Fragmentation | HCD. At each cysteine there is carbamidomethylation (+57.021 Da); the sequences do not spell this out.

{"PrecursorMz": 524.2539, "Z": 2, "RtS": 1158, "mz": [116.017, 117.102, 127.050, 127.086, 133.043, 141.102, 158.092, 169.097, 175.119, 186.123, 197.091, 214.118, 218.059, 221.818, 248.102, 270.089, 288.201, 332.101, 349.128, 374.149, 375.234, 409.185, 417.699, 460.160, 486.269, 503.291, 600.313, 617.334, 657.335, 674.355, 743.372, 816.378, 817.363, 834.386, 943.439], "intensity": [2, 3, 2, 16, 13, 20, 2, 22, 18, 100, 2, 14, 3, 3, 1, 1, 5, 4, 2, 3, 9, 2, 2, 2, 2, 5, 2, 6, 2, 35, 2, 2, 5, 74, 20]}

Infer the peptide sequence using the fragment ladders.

For the precursor at m/z 524.2539 in charge state 2+, the neutral mass is 1046.493 Da.

y ladder (C-terminus first), start = water + proton (19.018):
y1 175.119: +156.101 = R
y2 288.201: +113.082 = L/I
y3 375.234: +87.033 = S
y4 503.291: +128.057 = Q
y5 617.334: +114.043 = N
y6 674.355: +57.021 = G
y7 834.386: +160.031 = C(+57.02)
From the last y ion up to MH+: 213.11 = a gap that may be G + R, or N + V (this step gives no order)

Reading the b ions from the N-terminus, with a proton (1.007) as the start:
b2 214.118: +213.111 = a gap that may be G + R, or N + V (this step gives no order)
b3 374.149: +160.031 = C(+57.02)

That gives [gap 213.111]CGNQSLR; these steps do not settle the rest. Leu and Ile weigh the same, so both are written L.

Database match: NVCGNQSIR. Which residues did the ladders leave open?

213.111 = NV (calculated 213.111)
Whole peptide: calculated 1046.493 Da, measured 1046.493.

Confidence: 99%
Peak assignments:
- 133.043: immonium C(cam)
- 158.092: y1-NH3
- 175.119: y1
- 186.123: a2
- 197.091: b2-NH3
- 214.118: b2
- 218.059: internal-CG
- 288.201: y2
- 332.101: internal-CGN
- 374.149: b3
- 375.234: y3
- 409.185: y7-NH3++
- 417.699: y7++
- 460.160: internal-CGNQ
- 486.269: y4-NH3
- 503.291: y4
- 600.313: y5-NH3
- 617.334: y5
- 657.335: y6-NH3
- 674.355: y6
- 816.378: y7-H2O
- 817.363: y7-NH3
- 834.386: y7